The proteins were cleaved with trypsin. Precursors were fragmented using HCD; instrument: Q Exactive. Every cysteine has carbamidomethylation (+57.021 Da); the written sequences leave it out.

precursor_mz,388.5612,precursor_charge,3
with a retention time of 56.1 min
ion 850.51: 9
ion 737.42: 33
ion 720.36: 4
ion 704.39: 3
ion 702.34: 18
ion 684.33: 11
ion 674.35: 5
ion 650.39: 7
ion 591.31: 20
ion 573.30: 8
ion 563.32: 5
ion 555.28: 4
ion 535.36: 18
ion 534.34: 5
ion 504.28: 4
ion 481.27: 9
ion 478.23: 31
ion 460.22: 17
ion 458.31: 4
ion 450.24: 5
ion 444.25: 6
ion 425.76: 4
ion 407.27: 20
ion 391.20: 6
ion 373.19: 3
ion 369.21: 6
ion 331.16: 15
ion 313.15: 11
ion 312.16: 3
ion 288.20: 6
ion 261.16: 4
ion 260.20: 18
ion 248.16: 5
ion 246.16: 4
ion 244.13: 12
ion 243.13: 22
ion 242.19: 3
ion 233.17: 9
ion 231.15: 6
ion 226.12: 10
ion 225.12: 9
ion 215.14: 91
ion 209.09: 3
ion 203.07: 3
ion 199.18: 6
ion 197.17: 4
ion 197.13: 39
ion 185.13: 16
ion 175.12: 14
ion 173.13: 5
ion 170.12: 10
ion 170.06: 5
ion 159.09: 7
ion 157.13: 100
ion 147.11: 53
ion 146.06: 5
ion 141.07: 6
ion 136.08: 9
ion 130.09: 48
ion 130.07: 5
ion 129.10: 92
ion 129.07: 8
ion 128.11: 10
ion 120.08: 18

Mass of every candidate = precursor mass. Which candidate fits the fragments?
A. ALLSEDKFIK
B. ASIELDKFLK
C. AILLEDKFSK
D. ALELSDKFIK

The answer is D, ALELSDKFIK. Ion types: b and y; matched: 6 for A, 5 for B, 2 for C and 10 for D.

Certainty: 99%
Fragment assignments: 120.08 imm F | 129.10 y1-H2O | 130.09 y1-NH3 | 147.11 y1 | 157.13 a2 | 185.13 b2 | 242.19 y2-H2O | 260.20 y2 | 313.15 int(SDK-H2O) | 331.16 int(SDK) | 369.21 y6++ | 391.20 int(DKF) | 407.27 y3 | 425.76 y7++ | 444.25 int(LSDK) | 478.23 int(SDKF) | 481.27 y8-H2O++ | 504.28 int(DKFI) | 535.36 y4 | 650.39 y5 | 737.42 y6 | 850.51 y7